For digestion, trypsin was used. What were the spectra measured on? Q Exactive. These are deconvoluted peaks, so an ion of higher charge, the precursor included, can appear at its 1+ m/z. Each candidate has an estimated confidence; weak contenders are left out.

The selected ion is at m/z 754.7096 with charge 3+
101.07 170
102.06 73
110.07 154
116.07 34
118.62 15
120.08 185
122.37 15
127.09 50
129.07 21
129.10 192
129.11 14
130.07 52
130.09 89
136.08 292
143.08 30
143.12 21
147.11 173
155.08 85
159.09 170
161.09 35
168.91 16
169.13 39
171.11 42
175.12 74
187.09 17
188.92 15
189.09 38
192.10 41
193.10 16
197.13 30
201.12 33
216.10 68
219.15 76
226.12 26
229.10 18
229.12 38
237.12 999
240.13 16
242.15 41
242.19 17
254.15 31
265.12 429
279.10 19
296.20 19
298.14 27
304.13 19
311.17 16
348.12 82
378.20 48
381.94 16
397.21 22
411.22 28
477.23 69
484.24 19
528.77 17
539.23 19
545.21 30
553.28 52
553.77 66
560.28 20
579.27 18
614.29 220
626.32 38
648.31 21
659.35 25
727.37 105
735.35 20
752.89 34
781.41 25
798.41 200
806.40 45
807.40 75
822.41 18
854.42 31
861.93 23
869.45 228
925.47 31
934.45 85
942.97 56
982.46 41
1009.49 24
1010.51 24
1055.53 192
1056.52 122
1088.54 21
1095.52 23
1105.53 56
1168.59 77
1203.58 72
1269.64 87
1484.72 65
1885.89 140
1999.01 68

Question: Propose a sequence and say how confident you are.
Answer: TYLGSQQSQTLWAALHSNEK, probability 99%

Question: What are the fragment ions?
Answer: 147.11 y1 +K; 477.23 y4 +SNE; 614.29 y5 +H; 727.37 y6 +L; 798.41 y7 +A; 869.45 y8 +A; 1055.53 y9 +W; 1168.59 y10 +L; 1269.64 y11 +T; 1484.72 y13 +SQ; 942.97 y17^2; 265.12 b2 +TY; 378.20 b3 +L; 129.10 y1-18; 130.09 y1-17; 187.09 y3-17^2; 626.32 y11-18^2; 861.93 y15-18^2; 934.45 y17-17^2; 237.12 a2; 143.08 internal AA; 143.12 internal LG-28; 171.11 internal LG; 216.10 internal SQ; 101.07 immonium Q; 102.06 immonium E; 110.07 immonium H; 136.08 immonium Y; 159.09 immonium W